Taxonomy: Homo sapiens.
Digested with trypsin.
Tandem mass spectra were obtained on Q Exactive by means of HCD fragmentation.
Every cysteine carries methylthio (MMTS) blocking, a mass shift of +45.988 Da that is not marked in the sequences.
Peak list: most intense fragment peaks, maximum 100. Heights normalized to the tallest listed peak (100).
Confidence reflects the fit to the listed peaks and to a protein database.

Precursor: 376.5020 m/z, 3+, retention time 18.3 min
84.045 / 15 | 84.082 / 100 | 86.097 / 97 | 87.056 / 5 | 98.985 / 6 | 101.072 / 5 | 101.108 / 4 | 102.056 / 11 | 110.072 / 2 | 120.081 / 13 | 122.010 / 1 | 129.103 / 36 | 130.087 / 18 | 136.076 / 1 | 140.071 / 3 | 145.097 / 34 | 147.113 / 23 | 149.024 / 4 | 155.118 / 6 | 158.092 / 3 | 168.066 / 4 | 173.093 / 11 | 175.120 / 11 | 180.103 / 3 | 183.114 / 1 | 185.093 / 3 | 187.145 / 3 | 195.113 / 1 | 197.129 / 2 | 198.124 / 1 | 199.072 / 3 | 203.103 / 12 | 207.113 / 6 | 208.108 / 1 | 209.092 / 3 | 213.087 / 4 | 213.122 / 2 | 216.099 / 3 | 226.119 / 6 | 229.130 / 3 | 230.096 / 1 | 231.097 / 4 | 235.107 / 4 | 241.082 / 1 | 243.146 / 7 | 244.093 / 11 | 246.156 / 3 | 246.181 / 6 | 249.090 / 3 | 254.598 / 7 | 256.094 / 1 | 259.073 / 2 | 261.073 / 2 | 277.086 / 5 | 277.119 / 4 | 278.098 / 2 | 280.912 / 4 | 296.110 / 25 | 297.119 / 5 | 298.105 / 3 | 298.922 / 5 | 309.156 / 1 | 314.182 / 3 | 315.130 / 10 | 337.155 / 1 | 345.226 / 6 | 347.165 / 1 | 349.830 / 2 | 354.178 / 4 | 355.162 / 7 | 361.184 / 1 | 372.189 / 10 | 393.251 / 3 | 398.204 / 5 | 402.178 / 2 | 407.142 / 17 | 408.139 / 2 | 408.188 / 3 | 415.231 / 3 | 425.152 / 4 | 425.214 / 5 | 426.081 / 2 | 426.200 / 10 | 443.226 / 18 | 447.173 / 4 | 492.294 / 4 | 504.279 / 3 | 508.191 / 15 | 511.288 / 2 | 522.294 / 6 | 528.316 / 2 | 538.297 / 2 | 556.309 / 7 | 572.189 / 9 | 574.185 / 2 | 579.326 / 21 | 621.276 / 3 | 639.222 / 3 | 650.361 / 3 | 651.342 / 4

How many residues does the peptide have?
The peptide has 9 residues.

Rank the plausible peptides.
KNEALM[Oxidation]ECK
Certainty: 0.99

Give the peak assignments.
84.082 imm(K-NH3)
86.097 imm(L/I)
129.103 y1-H2O
296.110 y2
147.113 y1
130.087 y1-NH3
443.226 b4
407.142 y3-H2O
84.045 imm(E-H2O)
508.191 y4-CH4SO
102.056 imm(E)
315.130 int(NEA)
372.189 b3
426.200 b4-NH3
572.189 y4
355.162 b3-NH3
243.146 b2
556.309 b5
226.119 b2-NH3
297.119 int(NEA-H2O)
87.056 imm(N)
425.214 b4-H2O
425.152 y3
354.178 b3-H2O
101.108 a1
621.276 y5-CH4SO
408.188 b7-NH3++
415.231 a4
538.297 b5-H2O
278.098 y2-H2O
426.081 int(M[Oxidation]EC)
528.316 a5